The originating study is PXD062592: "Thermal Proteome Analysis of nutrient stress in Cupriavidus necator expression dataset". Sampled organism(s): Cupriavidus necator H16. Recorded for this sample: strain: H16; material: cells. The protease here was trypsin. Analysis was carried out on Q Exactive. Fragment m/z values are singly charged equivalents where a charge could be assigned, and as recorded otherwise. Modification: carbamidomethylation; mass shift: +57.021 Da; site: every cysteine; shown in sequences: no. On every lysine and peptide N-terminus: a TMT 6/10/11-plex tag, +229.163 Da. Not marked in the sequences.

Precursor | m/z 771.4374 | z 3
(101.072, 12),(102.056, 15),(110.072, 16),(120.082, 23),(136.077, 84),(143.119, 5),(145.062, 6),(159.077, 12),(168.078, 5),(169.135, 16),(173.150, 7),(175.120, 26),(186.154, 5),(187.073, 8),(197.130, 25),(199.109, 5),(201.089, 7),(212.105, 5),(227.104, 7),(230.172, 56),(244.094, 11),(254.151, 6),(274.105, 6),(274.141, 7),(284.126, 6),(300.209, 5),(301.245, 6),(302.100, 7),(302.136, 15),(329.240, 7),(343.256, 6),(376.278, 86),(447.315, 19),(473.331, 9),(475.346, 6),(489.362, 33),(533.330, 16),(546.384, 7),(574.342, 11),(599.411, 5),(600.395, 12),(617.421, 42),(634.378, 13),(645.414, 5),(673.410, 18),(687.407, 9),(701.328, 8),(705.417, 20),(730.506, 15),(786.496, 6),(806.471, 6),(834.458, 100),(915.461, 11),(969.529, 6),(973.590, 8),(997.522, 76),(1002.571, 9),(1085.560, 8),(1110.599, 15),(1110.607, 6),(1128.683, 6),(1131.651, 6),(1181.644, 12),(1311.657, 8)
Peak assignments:
m/z 101.072: imm(Q)
m/z 102.056: imm(E)
m/z 120.082: imm(F)
m/z 136.077: imm(Y)
m/z 159.077: int. AS
m/z 187.073: int. AD
m/z 201.089: int. AE
m/z 230.172: intact tag
m/z 244.094: int. DQ
m/z 274.105: int. SAD
m/z 284.126: int. TAE-H2O
m/z 302.136: int. TAE
m/z 376.278: y1
m/z 489.362: y2
m/z 533.330: b3
m/z 599.411: y3-H2O
m/z 600.395: y3-NH3
m/z 617.421: y3
m/z 634.378: b4
m/z 687.407: b5-H2O
m/z 705.417: b5
m/z 730.506: y4
m/z 834.458: b6
m/z 969.529: a7
m/z 973.590: y6
m/z 997.522: b7
m/z 1110.607: b8
m/z 1131.651: y8
m/z 1181.644: b9
Interpretation: FGVTAEYLASADQIQIK
P(correct): 99%
PTMs: only the fixed ones | Formula: C100[13C]8H172N22[15N]2O31 | Calculated monoisotopic mass: 2311.2829 Da | Explained intensity: 69%